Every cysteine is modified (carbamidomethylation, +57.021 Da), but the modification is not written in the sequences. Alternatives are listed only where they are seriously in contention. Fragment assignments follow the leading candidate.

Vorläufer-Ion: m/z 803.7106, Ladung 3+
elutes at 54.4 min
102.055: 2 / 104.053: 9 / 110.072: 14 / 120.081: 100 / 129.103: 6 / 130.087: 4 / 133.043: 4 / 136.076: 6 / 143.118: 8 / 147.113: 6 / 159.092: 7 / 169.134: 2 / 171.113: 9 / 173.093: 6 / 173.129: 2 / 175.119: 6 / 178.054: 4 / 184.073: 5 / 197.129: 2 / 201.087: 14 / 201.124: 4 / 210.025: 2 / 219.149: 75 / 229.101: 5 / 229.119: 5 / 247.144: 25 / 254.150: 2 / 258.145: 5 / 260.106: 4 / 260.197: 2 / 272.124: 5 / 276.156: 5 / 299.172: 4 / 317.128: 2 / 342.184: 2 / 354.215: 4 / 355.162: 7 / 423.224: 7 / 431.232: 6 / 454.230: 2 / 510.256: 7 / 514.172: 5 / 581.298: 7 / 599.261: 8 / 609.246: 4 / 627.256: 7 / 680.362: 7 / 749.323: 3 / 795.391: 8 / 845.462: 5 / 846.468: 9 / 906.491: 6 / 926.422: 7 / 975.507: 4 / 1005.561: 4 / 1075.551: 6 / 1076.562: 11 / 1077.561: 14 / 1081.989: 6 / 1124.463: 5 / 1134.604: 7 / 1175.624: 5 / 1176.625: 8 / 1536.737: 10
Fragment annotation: {"147.113": "y1", "276.156": "y2", "423.224": "y3", "510.256": "y4", "581.298": "y5", "680.362": "y6", "795.391": "y7", "926.422": "y8", "1536.737": "y14", "1081.989": "y19++", "247.144": "b2", "129.103": "y1-H2O", "130.087": "y1-NH3", "258.145": "y2-H2O", "219.149": "a2", "143.118": "GI-CO internal", "169.134": "PV-CO internal", "171.113": "GI internal", "197.129": "PV internal", "201.124": "ID-CO internal", "229.119": "ID internal", "514.172": "DCTH internal", "102.055": "imm(E)", "104.053": "imm(M)", "110.072": "imm(H)", "120.081": "imm(F)", "133.043": "imm(C(cam))"}
Call: FVIDCTHPVEDGIMDVASFEK
P(correct): 0.75
Other possibilities: FVLDCTHPVEDGIMDVASFEK - 0.25

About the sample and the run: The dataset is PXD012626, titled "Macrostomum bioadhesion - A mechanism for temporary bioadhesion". Taxon: Macrostomum lignano. Conditions of this sample: strain: DV1; material: tail tissue; extract: deglycosylated. Digest: trypsin. Mass spectrometer Q Exactive, fragmentation HCD.